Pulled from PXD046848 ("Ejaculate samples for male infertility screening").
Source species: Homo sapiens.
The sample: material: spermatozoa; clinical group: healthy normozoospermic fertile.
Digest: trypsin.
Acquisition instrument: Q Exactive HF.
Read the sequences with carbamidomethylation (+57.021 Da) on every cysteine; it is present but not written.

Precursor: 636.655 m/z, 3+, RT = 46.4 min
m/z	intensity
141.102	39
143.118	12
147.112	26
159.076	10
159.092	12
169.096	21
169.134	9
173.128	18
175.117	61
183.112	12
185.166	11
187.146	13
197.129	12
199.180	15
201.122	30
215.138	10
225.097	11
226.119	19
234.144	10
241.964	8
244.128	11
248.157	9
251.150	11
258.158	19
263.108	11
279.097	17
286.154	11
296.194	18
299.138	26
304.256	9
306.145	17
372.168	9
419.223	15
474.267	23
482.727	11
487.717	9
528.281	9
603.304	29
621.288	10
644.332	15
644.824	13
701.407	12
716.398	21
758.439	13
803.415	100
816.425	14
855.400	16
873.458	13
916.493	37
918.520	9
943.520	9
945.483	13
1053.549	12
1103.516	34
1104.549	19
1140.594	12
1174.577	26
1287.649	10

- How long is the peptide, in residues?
  A total of 16 residues.

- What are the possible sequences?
  YDDKVFSHLSLELADR
Est. probability: 99%

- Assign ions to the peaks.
  y1+ 175.117 | b2+ 279.097 | y4+ 474.267 | b8-H2O++ 487.717 | y5+ 603.304 | b5+ 621.288 | y11++ 644.332 | b11-NH3++ 644.824 | y6+ 716.398 | y7+ 803.415 | b7+ 855.400 | y8+ 916.493 | y9+ 1053.549 | y10+ 1140.594 | y11+ 1287.649

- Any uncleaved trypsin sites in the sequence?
  Missed cleavages: 1; C-terminal to K4.